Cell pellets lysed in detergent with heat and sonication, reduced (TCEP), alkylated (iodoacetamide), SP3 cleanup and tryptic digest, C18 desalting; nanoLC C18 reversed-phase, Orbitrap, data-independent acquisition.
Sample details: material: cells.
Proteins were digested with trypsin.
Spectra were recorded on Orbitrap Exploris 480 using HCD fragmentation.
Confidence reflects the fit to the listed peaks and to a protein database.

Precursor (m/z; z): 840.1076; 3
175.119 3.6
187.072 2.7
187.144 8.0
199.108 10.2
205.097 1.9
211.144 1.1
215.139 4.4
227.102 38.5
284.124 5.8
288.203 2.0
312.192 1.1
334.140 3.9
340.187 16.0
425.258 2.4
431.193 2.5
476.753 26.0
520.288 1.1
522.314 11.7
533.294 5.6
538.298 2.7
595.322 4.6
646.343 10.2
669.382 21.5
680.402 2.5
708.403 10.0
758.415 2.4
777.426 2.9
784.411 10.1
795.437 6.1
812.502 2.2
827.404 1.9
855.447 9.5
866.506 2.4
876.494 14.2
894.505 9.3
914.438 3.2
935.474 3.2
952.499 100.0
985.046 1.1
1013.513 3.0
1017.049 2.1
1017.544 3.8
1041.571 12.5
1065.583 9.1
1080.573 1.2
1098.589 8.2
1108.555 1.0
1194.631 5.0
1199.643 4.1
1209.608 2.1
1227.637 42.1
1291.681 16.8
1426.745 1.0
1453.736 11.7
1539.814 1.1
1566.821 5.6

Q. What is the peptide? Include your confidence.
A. TIVSHGISVFGEPELPADFPHLR - high

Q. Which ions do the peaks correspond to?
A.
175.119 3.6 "y1"
187.072 2.7 "internal GE"
187.144 8.0 "a2"
199.108 10.2 "internal EP-CO"
205.097 1.9 "internal FG"
211.144 1.1 "internal LP"
215.139 4.4 "b2"
227.102 38.5 "internal EP"
284.124 5.8 "internal GEP"
288.203 2.0 "y2"
312.192 1.1 "n/a"
334.140 3.9 "internal FGE"
340.187 16.0 "internal PEL"
425.258 2.4 "y3"
431.193 2.5 "internal FGEP"
476.753 26.0 "y8 2+"
520.288 1.1 "b5-H2O"
522.314 11.7 "y4"
533.294 5.6 "y9 2+"
538.298 2.7 "b5"
595.322 4.6 "b6"
646.343 10.2 "y11 2+"
669.382 21.5 "y5"
680.402 2.5 "n/a"
708.403 10.0 "b7"
758.415 2.4 "n/a"
777.426 2.9 "b8-H2O"
784.411 10.1 "y6"
795.437 6.1 "b8"
812.502 2.2 "n/a"
827.404 1.9 "n/a"
855.447 9.5 "y7"
866.506 2.4 "a9"
876.494 14.2 "b9-H2O"
894.505 9.3 "b9"
914.438 3.2 "n/a"
935.474 3.2 "y8-NH3"
952.499 100.0 "y8"
985.046 1.1 "n/a"
1013.513 3.0 "n/a"
1017.049 2.1 "n/a"
1017.544 3.8 "n/a"
1041.571 12.5 "b10"
1065.583 9.1 "y9"
1080.573 1.2 "b11-H2O"
1098.589 8.2 "b11"
1108.555 1.0 "n/a"
1194.631 5.0 "y10"
1199.643 4.1 "a12"
1209.608 2.1 "n/a"
1227.637 42.1 "b12"
1291.681 16.8 "y11"
1426.745 1.0 "n/a"
1453.736 11.7 "b14"
1539.814 1.1 "n/a"
1566.821 5.6 "b15"